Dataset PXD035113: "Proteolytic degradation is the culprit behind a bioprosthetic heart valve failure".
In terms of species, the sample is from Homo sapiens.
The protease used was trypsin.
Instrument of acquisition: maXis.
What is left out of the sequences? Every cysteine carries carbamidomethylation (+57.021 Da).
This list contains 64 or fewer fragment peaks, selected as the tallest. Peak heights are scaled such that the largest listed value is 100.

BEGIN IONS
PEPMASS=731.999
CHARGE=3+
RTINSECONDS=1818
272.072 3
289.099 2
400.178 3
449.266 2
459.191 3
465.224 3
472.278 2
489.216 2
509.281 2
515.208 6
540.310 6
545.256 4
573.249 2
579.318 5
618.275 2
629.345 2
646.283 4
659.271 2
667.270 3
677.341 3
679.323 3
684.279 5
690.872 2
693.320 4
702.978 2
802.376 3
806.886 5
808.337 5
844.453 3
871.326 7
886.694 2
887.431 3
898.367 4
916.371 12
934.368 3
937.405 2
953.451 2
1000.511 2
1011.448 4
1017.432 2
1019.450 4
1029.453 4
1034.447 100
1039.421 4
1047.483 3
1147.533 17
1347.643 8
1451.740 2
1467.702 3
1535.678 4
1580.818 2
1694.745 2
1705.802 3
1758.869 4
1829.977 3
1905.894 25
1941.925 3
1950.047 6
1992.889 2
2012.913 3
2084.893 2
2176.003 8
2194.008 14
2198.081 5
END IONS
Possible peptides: {"CQFFTYSLLPEDCKEEK": "99%"}
Formula: C97H144N22O32S2 | Explained intensity: 53% | Cleavages seen: 9 of 16 | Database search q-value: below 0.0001 | Protein: Plasma kallikrein (KLKB1, P03952) | Species: Homo sapiens | Precursor neutral mass: 2192.975 Da | Stretches of unproven order: C1-Q2, F3-T5, C13-K17
Fragment annotation: 272.072 -> b(2)-NH3 | 289.099 -> b(2) | 684.279 -> b(5) | 693.320 -> y(5) | 808.337 -> y(6) | 916.371 -> b(7)-H2O | 934.368 -> b(7) | 937.405 -> y(7) | 953.451 -> y(15)^2 | 1017.432 -> y(8)-NH3 | 1029.453 -> b(8)-H2O | 1034.447 -> y(8) | 1147.533 -> y(9) | 1347.643 -> y(11) | 1905.894 -> y(15)